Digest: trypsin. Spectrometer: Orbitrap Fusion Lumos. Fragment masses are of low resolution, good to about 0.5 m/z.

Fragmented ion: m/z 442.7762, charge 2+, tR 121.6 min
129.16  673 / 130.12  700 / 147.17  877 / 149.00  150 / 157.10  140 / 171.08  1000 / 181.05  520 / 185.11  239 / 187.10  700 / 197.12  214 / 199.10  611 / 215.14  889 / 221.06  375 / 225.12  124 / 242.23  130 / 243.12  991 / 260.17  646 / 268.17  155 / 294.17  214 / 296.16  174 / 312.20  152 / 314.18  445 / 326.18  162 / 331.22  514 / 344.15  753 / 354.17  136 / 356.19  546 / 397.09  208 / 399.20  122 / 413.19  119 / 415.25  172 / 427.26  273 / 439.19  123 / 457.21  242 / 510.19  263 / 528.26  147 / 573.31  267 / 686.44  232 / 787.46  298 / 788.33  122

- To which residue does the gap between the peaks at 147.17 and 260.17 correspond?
  Observed 113.00, residue mass 113.08, matched to leucine or isoleucine (L/I).

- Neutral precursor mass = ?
  In daltons, 883.538, from (m/z − 1.00728) × 2.

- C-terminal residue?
  Lysine, symbol K.

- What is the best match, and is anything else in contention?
  ELATPLLK [near certain]

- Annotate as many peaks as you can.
  y1-H2O (129.16) | y1 (147.17) | a2 (215.14) | b2-H2O (225.12) | y2-H2O (242.23) | b2 (243.12) | y2 (260.17) | b3-H2O (296.16) | b3 (314.18) | b4-H2O (397.09) | b4 (415.25)

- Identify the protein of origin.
  Ankyrin repeat protein A (arpA, P23325), residues 42 to 49.

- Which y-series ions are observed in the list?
  y1 and y2.

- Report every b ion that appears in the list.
  b2, b3 and b4.

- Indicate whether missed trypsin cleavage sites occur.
  Zero.